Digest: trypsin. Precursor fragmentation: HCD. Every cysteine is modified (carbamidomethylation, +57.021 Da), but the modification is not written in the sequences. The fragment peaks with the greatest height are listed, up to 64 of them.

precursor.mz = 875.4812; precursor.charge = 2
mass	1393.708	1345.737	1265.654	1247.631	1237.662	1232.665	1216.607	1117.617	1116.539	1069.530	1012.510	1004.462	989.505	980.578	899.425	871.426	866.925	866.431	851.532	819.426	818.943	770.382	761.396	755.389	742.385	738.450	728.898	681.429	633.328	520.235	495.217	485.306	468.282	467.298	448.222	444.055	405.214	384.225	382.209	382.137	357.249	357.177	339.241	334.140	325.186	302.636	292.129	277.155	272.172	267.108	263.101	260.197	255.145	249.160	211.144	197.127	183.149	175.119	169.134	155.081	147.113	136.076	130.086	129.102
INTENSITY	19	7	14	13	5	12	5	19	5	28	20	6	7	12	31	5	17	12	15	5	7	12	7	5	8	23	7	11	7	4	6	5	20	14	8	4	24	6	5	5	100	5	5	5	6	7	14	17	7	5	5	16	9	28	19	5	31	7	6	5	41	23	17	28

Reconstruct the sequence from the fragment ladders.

Precursor at m/z 875.4812 and 2+, hence neutral mass 1748.948 Da.

y ladder (C-terminus first), start = water + proton (19.018):
y1 147.113: +128.095 = K
y2 260.197: +113.084 = L/I
y3 357.249: +97.052 = P
y4 485.306: +128.057 = Q
y6 681.429: +196.123 = a mass that would fit P + V
y7 738.450: +57.021 = G
y8 851.532: +113.082 = L/I
y9 980.578: +129.046 = E
y11 1232.665: +252.087 = a mass that would fit D + H
y12 1345.737: +113.072 = L/I
Last y ion to whole peptide (MH+): 404.22 = a gap, not read here

Reading the b ions from the N-terminus, with a proton (1.007) as the start:
b2 277.155: +276.148 = a mass that would fit L/I + Y
b3 405.214: +128.059 = Q
b5 633.328: +228.114 = a mass that would fit D + L/I, or E + V
b6 770.382: +137.054 = H
b7 899.425: +129.043 = E
b8 1012.510: +113.085 = L/I
b9 1069.530: +57.020 = G
b11 1265.654: +196.124 = a mass that would fit P + V
b12 1393.708: +128.054 = Q
From the last b ion to the whole peptide (MH+ - H2O): 338.24 = a gap, not read here

Between the cleavages of b 633.328 and y 1232.665, by the precursor mass: 115.03 = D

From these steps alone: <gap 276.148>QLDHELG<gap 196.124>QPLK. Mass does not tell L from I, so L stands for either.

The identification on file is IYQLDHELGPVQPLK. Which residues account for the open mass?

- IY: calculated 276.147, observed 276.148
- PV: calculated 196.121, observed 196.124
The peptide's calculated mass is 1748.946 Da.

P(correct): 0.99
Explained peaks: 129.102 [y1-H2O], 130.086 [y1-NH3], 136.076 [imm Y], 147.113 [y1], 155.081 [int. GP], 169.134 [int. PV-CO], 183.149 [int. PL-CO], 197.127 [int. PV], 211.144 [int. PL], 249.160 [a2], 260.197 [y2], 267.108 [int. HE], 277.155 [b2], 292.129 [int. YQ], 325.186 [int. PVQ], 339.241 [y3-H2O], 357.177 [int. QLD], 357.249 [y3], 382.137 [int. DHE], 382.209 [int. GPVQ], 405.214 [b3], 467.298 [y4-H2O], 468.282 [y4-NH3], 485.306 [y4], 495.217 [int. LDHE], 633.328 [b5], 681.429 [y6], 728.898 [y13-NH3++], 738.450 [y7], 742.385 [a6], 770.382 [b6], 818.943 [y14++], 851.532 [y8], 871.426 [a7], 899.425 [b7], 980.578 [y9], 1012.510 [b8], 1069.530 [b9], 1232.665 [y11], 1237.662 [a11], 1247.631 [b11-H2O], 1265.654 [b11], 1345.737 [y12], 1393.708 [b12]